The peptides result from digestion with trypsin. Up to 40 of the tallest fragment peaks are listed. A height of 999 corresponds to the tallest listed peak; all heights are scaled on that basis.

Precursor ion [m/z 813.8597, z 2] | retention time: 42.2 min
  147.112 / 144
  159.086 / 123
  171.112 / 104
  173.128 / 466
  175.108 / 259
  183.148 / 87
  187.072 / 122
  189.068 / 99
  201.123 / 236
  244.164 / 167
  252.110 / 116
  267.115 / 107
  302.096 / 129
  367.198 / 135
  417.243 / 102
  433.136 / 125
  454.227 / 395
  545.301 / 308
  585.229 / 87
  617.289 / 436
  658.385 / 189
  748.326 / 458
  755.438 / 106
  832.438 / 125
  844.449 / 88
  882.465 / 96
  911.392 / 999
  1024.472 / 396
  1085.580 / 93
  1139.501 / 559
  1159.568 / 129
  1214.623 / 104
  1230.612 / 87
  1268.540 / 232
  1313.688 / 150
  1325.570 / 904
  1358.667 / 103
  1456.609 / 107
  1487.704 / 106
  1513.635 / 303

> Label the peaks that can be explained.
147.112	y1
171.112	b2
187.072	int. GE
189.068	int. GM
302.096	int. GED
367.198	y3
433.136	int. MGED
454.227	y4
585.229	b6-H2O
617.289	y5
748.326	y6
911.392	y7
1024.472	y8
1139.501	y9
1268.540	y10
1325.570	y11
1456.609	y12
1513.635	y13

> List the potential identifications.
1) LGMGEDIYMYSGYK (99%)

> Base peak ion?
It is y7 at m/z 911.392: the last 7 residues (YMYSGYK), charge 1+.

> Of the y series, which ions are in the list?
y1, y3, y4, y5, y6, y7, y8, y9, y10, y11, y12 and y13.

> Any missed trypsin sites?
Zero.

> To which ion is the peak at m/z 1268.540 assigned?
That peak, m/z 1268.540, is y10: the last 10 residues (EDIYMYSGYK), charge 1+.